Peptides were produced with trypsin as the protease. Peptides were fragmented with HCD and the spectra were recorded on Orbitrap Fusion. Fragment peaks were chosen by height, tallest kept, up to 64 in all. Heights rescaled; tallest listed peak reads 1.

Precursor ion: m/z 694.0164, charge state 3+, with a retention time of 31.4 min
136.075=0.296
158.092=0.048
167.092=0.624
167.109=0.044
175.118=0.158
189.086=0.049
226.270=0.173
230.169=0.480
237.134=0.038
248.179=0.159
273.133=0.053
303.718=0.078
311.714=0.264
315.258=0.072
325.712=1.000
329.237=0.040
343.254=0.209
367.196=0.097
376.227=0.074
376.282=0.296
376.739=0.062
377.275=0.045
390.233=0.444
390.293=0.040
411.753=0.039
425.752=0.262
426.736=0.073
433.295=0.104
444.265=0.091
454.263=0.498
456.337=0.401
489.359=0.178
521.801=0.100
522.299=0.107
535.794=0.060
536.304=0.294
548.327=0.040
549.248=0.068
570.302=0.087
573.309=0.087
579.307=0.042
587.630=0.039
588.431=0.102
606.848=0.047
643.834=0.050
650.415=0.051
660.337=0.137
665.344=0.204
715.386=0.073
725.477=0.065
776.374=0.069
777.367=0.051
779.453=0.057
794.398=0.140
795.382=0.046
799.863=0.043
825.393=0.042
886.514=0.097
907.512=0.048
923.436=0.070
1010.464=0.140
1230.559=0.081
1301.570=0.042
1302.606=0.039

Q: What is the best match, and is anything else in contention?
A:
1. [+229.1629]-IIH[+57.0215]EAGYSEEEC[+57.0215]K[+229.1629] 90%

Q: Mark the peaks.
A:
imm(Y) 136.075
tag ion 230.169
a1 315.258
b3++ 325.712
b1 343.254
y1 376.282
b4++ 390.233
b5++ 425.752
b6++ 454.263
b2 456.337
b7++ 535.794
y2 536.304
b8-H2O++ 570.302
b8++ 579.307
b9++ 643.834
b3 650.415
y3 665.344
y4-H2O 776.374
y4-NH3 777.367
b4 779.453
y4 794.398
b6 907.512
y5 923.436
y6 1010.464
y8 1230.559
y9 1301.570